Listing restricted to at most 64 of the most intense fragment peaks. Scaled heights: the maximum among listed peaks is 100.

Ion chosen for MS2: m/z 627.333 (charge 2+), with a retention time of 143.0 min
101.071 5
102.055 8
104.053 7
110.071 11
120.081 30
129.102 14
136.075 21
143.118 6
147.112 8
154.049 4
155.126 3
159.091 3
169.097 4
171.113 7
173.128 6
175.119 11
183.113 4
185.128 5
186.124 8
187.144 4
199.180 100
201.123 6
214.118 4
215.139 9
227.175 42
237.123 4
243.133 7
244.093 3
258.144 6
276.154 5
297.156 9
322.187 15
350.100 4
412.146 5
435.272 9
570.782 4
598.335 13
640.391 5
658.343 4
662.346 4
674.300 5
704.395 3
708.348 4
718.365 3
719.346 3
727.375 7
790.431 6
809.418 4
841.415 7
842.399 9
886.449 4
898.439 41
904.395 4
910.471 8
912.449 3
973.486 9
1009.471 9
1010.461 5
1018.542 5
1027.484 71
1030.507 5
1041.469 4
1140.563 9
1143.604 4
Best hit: LIEGNEYIFR
Est. probability: 70%
Could also be: LIQ[Deamidated]GNEYIFR (confidence 20%)
Matched peaks (first sequence):
  102.06 Imm-E
  120.08 Imm-F
  136.08 Imm-Y
  175.12 y1
  199.18 a2
  215.14 IE-CO internal
  227.18 b2
  243.13 IE internal
  244.09 NE internal
  322.19 y2
  435.27 y3
  570.78 y9²⁺
  598.34 y4
  727.38 y5
  841.42 y6
  898.44 y7
  1009.47 y8-H2O
  1010.46 y8-NH3
  1027.48 y8
  1140.56 y9

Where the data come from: Organism(s): Homo sapiens. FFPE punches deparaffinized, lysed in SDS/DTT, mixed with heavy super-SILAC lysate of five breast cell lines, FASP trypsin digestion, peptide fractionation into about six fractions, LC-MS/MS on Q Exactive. Sample details: material: breast tumour tissue (FFPE) spiked with super-SILAC mix. Cleavage enzyme: trypsin. Fragmentation | HCD.